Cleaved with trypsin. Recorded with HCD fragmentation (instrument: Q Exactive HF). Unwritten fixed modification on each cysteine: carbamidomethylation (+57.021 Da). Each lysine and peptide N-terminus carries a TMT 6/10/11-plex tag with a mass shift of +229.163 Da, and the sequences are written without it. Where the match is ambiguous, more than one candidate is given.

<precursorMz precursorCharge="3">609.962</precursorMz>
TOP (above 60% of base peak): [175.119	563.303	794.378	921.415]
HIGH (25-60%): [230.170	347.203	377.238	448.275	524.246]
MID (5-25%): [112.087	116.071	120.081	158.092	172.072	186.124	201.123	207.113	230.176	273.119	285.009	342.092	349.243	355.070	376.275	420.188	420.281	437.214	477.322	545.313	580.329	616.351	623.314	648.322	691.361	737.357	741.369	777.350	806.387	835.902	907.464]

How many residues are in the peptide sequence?
Peptide length = 14 residues.

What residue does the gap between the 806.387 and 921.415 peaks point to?
Between the peaks lies a gap of 115.028, matching aspartate (D), for which the residue mass is 115.027.

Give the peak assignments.
175.12: y1; 437.21: y3; 524.25: y4; 623.31: y5; 737.36: y6; 794.38: y7; 907.46: y8; 377.24: b1; 448.28: b2; 563.30: b3; 691.36: b4; 806.39: b5; 921.42: b6; 158.09: y1-NH3; 273.12: y2-NH3; 420.19: y3-NH3; 777.35: y7-NH3; 349.24: a1; 420.28: a2; 172.07: int(GN); 112.09: immonium R-NH3; 120.08: immonium F; 230.17: cleaved tag

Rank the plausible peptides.
1. FADQDDIGNVSFDR, 0.99

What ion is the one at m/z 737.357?
The peak at m/z 737.357 comes from y6, that is, the last 6 residues (NVSFDR), charge 1+.

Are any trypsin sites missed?
No.

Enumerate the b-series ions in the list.
b1, b2, b3, b4, b5 and b6.

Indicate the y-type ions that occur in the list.
y1, y3, y4, y5, y6, y7 and y8.